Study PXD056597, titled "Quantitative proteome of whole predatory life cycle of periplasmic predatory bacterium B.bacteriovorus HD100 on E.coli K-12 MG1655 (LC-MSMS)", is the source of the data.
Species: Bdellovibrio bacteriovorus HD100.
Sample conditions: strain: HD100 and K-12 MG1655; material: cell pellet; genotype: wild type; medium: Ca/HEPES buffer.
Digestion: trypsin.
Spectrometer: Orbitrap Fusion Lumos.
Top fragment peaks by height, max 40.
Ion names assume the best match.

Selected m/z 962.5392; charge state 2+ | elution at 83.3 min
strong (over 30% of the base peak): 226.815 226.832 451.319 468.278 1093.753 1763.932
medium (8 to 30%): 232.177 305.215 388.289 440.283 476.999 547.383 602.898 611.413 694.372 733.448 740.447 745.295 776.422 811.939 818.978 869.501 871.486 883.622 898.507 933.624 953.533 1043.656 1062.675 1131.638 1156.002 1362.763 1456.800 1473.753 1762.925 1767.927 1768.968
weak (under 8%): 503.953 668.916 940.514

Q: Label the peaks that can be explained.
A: 451.319 is y1 +K[TMTpro]; 740.447 is y4 +TST; 871.486 is y5 +M; 1131.638 is y7 +FI; 1456.800 is y10 +PEV; 468.278 is b1 +[TMTpro]-Y; 694.372 is b3 +PE; 940.514 is b5 +VF; 1473.753 is b10; 440.283 is a1; 953.533 is precursor-H2O++; 305.215 is whole tag

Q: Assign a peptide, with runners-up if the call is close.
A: [TMTpro]-YPEVFIMTSTK[TMTpro]
Match confidence: near certain, 99%

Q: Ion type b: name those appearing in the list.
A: b1, b3, b5 and b10.

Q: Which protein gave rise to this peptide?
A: Prolyl oligopeptidase family protein (Bd3466, Q6MHS4), residues 633 to 643.

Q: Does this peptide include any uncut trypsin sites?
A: Zero missed sites.